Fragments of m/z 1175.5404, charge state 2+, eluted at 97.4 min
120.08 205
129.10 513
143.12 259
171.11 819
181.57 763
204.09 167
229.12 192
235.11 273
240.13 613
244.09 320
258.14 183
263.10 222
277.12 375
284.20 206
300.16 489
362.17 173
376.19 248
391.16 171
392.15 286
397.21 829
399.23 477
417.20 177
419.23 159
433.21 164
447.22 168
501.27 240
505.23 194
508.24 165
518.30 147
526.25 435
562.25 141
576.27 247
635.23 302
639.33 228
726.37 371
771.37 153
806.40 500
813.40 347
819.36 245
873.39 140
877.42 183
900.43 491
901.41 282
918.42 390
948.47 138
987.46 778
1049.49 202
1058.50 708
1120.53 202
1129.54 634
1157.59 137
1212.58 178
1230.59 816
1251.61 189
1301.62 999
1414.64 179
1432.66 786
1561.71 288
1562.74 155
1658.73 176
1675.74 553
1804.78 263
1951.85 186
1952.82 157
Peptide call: VALDFENEMATAASSSSLEKSY (confident, 99%)
PTMs: none; Elemental formula: C100H156N24O39S; Share of listed intensity explained: 74%
What each peak is: {"397.21": "y3", "526.25": "y4", "639.33": "y5", "726.37": "y6", "813.40": "y7", "900.43": "y8", "987.46": "y9", "1058.50": "y10", "1129.54": "y11", "1230.59": "y12", "1301.62": "y13", "1432.66": "y14", "1561.71": "y15", "1675.74": "y16", "1804.78": "y17", "1951.85": "y18", "171.11": "b2", "284.20": "b3", "399.23": "b4", "918.42": "b8", "508.24": "y4-18", "1212.58": "y12-18", "1414.64": "y14-18", "1658.73": "y16-17", "771.37": "b7-18", "143.12": "a2", "229.12": "internal LD", "235.11": "internal DF-28", "240.13": "internal EK-18", "244.09": "internal EN", "258.14": "internal EK", "263.10": "internal DF", "277.12": "internal FE", "300.16": "internal ALD", "376.19": "internal LDF", "391.16": "internal FEN", "392.15": "internal DFE", "417.20": "internal SSLE", "447.22": "internal ALDF", "505.23": "internal LDFE", "120.08": "immonium F"}

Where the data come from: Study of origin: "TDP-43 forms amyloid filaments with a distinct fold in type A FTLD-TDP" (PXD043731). Sampled organism(s): Homo sapiens. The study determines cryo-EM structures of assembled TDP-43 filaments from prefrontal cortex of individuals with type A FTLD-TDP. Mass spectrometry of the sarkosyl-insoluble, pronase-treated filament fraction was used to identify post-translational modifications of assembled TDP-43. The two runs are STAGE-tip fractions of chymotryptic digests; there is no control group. Proteins were proteolysed with chymotrypsin. Instrument: Orbitrap Eclipse; fragmentation: HCD.